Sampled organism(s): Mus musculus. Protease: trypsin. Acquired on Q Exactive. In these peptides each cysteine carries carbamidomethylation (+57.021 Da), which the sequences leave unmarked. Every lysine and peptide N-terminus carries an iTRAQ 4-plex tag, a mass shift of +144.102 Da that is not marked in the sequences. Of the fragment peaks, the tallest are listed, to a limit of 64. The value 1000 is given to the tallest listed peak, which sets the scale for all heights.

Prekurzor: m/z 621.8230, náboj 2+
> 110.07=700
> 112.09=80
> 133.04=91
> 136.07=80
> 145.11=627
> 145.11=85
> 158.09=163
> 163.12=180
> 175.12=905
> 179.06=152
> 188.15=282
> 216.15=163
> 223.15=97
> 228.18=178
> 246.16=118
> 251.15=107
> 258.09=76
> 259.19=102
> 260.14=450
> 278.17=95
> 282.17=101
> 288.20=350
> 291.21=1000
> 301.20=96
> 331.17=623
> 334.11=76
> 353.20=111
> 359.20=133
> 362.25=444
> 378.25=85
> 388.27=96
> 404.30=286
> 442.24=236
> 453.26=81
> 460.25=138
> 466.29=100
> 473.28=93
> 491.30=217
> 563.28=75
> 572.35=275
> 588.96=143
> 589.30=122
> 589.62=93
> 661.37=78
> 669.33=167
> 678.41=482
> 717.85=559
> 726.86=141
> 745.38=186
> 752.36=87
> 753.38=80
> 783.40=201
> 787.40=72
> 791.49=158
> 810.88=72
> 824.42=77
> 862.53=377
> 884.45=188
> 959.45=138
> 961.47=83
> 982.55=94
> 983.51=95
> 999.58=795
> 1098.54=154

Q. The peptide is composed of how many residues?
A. Residues: 8.

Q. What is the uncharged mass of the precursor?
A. (m/z − 1.00728) × 2 = 1241.631 Da.

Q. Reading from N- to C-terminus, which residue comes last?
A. Lysine (K)

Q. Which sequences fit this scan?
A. DVTYEEAK
Chance of being right: 99%

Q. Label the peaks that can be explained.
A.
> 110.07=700 [?]
> 112.09=80 [?]
> 133.04=91 [?]
> 136.07=80 [Imm-Y]
> 145.11=627 [cleaved tag]
> 145.11=85 [?]
> 158.09=163 [?]
> 163.12=180 [?]
> 175.12=905 [?]
> 179.06=152 [?]
> 188.15=282 [?]
> 216.15=163 [?]
> 223.15=97 [?]
> 228.18=178 [?]
> 246.16=118 [?]
> 251.15=107 [?]
> 258.09=76 [?]
> 259.19=102 [?]
> 260.14=450 [b1]
> 278.17=95 [?]
> 282.17=101 [?]
> 288.20=350 [?]
> 291.21=1000 [y1]
> 301.20=96 [?]
> 331.17=623 [?]
> 334.11=76 [?]
> 353.20=111 [?]
> 359.20=133 [b2]
> 362.25=444 [y2]
> 378.25=85 [?]
> 388.27=96 [?]
> 404.30=286 [?]
> 442.24=236 [b3-H2O]
> 453.26=81 [?]
> 460.25=138 [b3]
> 466.29=100 [?]
> 473.28=93 [y3-H2O]
> 491.30=217 [y3]
> 563.28=75 [?]
> 572.35=275 [?]
> 588.96=143 [?]
> 589.30=122 [?]
> 589.62=93 [?]
> 661.37=78 [?]
> 669.33=167 [?]
> 678.41=482 [?]
> 717.85=559 [?]
> 726.86=141 [?]
> 745.38=186 [?]
> 752.36=87 [b5]
> 753.38=80 [?]
> 783.40=201 [y5]
> 787.40=72 [?]
> 791.49=158 [?]
> 810.88=72 [?]
> 824.42=77 [?]
> 862.53=377 [?]
> 884.45=188 [y6]
> 959.45=138 [?]
> 961.47=83 [?]
> 982.55=94 [?]
> 983.51=95 [y7]
> 999.58=795 [?]
> 1098.54=154 [?]